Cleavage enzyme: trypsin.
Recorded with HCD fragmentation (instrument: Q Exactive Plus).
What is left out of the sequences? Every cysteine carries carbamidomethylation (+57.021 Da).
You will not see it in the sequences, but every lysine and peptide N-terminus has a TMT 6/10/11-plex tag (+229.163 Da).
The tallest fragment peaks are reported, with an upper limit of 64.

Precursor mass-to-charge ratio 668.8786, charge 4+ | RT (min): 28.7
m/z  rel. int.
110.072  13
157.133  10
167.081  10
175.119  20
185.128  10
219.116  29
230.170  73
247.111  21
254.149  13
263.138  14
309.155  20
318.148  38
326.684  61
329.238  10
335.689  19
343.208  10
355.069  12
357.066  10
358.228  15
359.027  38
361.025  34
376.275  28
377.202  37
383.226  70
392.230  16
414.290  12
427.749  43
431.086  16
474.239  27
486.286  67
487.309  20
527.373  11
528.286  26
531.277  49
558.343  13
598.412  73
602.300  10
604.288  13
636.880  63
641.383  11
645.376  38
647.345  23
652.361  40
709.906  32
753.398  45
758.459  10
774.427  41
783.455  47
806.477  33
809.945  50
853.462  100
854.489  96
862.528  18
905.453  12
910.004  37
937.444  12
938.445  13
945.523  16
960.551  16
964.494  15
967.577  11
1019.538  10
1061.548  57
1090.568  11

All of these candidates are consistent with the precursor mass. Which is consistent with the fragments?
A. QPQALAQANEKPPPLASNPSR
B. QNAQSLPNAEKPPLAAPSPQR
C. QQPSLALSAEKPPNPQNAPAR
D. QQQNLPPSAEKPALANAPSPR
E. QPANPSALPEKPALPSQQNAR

C, that is, QQPSLALSAEKPPNPQNAPAR. Matched b and y ions: 2 for A, 2 for B, 21 for C, 3 for D and 2 for E.

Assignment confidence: very high
Peak identities: 157.133 internal-LA-CO; 175.119 y1; 185.128 internal-LA; 230.170 tag ion; 309.155 internal-PPN; 343.208 y3; 358.228 b1; 377.202 y7++; 474.239 y9-NH3++; 486.286 b2; 487.309 internal-EK; 528.286 y5; 531.277 y10++; 558.343 internal-AEK; 645.376 internal-SAEK; 652.361 b4-H2O; 709.906 y11++; 753.398 y7; 774.427 y12++; 783.455 b5; 806.477 b11++; 809.945 y13++; 853.462 y14++; 854.489 b6; 910.004 y15++; 945.523 y16++; 960.551 b14++; 964.494 y9; 967.577 b7; 1061.548 y10